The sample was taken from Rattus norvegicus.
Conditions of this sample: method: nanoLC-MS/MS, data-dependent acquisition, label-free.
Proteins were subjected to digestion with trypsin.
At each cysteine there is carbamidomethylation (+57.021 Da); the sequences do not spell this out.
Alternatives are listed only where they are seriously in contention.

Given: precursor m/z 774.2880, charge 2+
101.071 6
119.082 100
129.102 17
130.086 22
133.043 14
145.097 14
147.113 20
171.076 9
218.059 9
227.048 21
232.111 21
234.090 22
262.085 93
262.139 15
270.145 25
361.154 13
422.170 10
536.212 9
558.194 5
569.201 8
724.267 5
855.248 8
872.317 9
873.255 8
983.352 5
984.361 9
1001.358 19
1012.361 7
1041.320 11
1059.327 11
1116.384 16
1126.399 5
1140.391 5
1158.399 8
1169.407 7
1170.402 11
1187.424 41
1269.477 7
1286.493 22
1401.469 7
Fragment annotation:
147.11,y1
262.14,y2
422.17,y3
536.21,y4
872.32,y7
1001.36,y8
1116.38,y9
1187.42,y10
1286.49,y11
262.09,b2
361.15,b3
1012.36,b9
1126.40,b10
1401.47,b12
129.10,y1-H2O
130.09,y1-NH3
983.35,y8-H2O
1169.41,y10-H2O
1170.40,y10-NH3
1269.48,y11-NH3
234.09,a2
133.04,imm C(cam)
Leading candidate: TCVADENAENCDK with a sodium ion in place of a proton (+21.982 Da) (unlocalised)
Reliability: highly likely, 90%
Protein match: Albumin (Alb, P02770)
Taxon: Rattus norvegicus